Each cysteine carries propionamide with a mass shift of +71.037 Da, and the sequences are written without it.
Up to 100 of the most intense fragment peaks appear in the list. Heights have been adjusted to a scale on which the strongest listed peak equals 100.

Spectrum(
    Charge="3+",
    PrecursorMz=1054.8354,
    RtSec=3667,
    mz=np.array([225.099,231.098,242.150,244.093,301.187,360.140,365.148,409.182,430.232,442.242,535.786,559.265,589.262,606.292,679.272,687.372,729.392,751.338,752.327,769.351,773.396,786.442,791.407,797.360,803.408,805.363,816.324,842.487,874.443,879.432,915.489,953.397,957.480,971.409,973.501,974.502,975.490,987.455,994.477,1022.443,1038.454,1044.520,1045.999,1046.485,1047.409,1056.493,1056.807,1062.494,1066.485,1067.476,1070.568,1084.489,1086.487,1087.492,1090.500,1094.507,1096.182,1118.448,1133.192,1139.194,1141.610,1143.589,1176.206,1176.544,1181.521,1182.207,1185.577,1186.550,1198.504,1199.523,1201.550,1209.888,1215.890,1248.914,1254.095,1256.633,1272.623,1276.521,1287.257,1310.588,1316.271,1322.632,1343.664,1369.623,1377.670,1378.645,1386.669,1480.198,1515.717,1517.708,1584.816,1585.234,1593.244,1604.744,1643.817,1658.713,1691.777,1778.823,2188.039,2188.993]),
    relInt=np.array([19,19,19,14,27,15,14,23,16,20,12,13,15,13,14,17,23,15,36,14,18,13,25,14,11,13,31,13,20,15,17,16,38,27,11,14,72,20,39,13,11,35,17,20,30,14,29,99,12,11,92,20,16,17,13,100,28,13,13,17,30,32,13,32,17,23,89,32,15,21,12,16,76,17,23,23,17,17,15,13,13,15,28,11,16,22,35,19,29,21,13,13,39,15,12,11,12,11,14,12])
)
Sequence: SPHSPSPIATPPSQSSSCSDAPMLSTVHSAK
Match confidence: 99%
Calculated monoisotopic mass: 3161.4758 Da
Explained intensity: 26%
Backbone bonds with an ion: 14 of 30
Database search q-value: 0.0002
Source protein: Bcl-2-associated transcription factor 1 (BCLAF1, Q9NYF8)
Protein's organism: Homo sapiens
Order taken from the database: S1-S4, P5-I8, P11-S13, S19-D20, P22-L24, S25-V27, H28-K31
Fragment ions: b4 409.182 | y4 442.242 | y10^2 535.786 | y7 729.392 | b8 803.408 | b9 874.443 | b10-18 957.480 | b10 975.490 | b21-17^2 1038.454 | y10 1070.568 | b22-18^2 1086.487 | y21^2 1094.507 | y11 1141.610 | b13 1256.633 | y13 1343.664 | y27^2 1377.670 | y14 1517.708 | y15 1604.744 | y16 1691.777 | y17 1778.823

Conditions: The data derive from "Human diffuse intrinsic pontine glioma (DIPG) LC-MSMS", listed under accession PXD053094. The sample originates from Homo sapiens. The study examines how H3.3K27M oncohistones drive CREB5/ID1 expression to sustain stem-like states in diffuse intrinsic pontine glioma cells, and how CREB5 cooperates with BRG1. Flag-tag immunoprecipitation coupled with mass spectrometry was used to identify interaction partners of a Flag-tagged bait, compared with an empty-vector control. Conditions of this sample: material: anti-Flag immunoprecipitate from whole-cell lysate; extract: Flag affinity pull-down, SDS-PAGE gel bands. The proteins underwent trypsin digestion. Data were collected with HCD fragmentation on Q Exactive HF.